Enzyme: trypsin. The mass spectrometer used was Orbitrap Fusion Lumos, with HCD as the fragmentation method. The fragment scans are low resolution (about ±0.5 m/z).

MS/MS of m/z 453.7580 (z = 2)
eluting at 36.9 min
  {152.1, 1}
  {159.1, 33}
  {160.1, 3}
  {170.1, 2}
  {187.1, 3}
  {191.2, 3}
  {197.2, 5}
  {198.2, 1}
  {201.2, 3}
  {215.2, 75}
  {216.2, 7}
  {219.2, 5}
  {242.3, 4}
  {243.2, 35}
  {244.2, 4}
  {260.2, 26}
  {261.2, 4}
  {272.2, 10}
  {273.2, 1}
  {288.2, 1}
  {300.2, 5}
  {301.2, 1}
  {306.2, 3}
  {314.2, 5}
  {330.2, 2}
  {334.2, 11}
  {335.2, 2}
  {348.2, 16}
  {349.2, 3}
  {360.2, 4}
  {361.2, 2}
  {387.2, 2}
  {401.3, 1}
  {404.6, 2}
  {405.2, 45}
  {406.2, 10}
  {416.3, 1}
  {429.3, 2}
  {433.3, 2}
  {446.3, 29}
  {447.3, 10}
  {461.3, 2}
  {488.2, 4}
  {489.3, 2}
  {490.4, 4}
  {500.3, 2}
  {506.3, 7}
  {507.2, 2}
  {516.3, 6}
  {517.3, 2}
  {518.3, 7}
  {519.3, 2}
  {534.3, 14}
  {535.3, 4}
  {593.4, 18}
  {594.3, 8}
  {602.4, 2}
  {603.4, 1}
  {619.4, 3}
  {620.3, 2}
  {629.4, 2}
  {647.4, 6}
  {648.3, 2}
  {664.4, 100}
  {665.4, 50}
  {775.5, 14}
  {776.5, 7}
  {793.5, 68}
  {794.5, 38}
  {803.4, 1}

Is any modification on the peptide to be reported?
Negative.

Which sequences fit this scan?
LEAFWIK [firm]

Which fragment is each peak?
{"260.2": "y2 +IK", "446.3": "y3 +W", "593.4": "y4 +F", "664.4": "y5 +A", "793.5": "y6 +E", "243.2": "b2 +LE", "314.2": "b3 +A", "461.3": "b4 +F", "242.3": "y2-H2O", "775.5": "y6-H2O", "215.2": "a2", "433.3": "a4", "619.4": "a5", "159.1": "Imm-W", "447.3": "y3 M+1", "594.3": "y4 M+1", "665.4": "y5 M+1", "794.5": "y6 M+1"}